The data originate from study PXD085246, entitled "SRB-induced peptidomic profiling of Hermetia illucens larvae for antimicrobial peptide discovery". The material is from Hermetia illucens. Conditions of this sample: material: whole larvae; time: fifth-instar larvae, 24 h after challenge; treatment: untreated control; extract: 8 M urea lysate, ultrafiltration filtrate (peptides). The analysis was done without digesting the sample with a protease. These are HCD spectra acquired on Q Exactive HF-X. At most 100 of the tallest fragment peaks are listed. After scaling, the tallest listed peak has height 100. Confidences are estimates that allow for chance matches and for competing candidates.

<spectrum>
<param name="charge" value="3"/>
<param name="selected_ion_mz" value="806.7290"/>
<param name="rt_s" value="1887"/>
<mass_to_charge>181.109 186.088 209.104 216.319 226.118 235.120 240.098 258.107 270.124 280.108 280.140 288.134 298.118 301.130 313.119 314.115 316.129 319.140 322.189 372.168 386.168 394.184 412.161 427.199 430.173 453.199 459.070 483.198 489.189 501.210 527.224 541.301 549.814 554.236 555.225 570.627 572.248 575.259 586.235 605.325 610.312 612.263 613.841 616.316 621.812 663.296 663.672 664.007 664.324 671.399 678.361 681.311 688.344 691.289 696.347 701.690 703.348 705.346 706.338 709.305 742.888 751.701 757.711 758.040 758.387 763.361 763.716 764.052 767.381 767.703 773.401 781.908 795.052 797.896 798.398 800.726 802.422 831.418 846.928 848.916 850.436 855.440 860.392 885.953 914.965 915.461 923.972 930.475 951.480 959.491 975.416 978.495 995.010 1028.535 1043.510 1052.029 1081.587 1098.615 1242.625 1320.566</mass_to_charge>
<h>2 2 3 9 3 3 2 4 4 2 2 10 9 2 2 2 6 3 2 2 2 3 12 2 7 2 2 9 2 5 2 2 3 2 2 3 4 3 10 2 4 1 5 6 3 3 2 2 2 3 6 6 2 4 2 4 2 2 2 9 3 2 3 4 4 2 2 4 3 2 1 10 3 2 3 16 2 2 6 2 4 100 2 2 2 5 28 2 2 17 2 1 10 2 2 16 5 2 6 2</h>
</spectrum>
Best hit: EWNAAHPQEEQPQGQPIRRF
Estimated probability: 0.99
Other possibilities: none close
Modified residues: none | Elemental formula: C106H156N34O32 | Calculated monoisotopic mass: 2417.1625 Da | Intensity explained: 72% | Bonds covered: 11 of 19 | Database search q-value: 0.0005 | Measured neutral mass: 2417.165 Da | Order taken from the database: P7-Q8, P12-R18, R19-F20
Ions assigned: 181.11 int AH-CO; 186.09 int NA; 209.10 int AH; 226.12 int PQ; 235.12 int HP; 240.10 int QE-H2O; 258.11 int QE; 280.14 int AAH; 288.13 a2; 298.12 b2-H2O; 301.13 int WN; 316.13 b2; 322.19 y2; 372.17 int WNA; 394.18 int NAAH; 412.16 b3-H2O; 430.17 b3; 483.20 b4-H2O; 501.21 b4; 541.30 y9-NH3 2+; 549.81 y9 2+; 554.24 b5-H2O; 555.23 b5-NH3; 572.25 b5; 605.33 y10-NH3 2+; 612.26 int PQEEQ; 613.84 y10 2+; 663.67 y17 3+; 664.01 y17 3+ isotope; 671.40 y5-NH3; 678.36 y11 2+; 681.31 a6; 691.29 b6-H2O; 701.69 y18 3+; 709.31 b6; 742.89 y12 2+; 763.72 y19 3+; 764.05 y19 3+ isotope; 798.40 y13-NH3 2+; 800.73 precursor-H2O 3+; 846.93 y14-NH3 2+; 855.44 y14 2+; 914.97 y15-H2O 2+; 915.46 y15-NH3 2+; 923.97 y15 2+; 959.49 y16 2+; 995.01 y17 2+; 1043.51 y18-NH3 2+; 1052.03 y18 2+; 1081.59 y9-NH3; 1098.62 y9; 1320.57 b11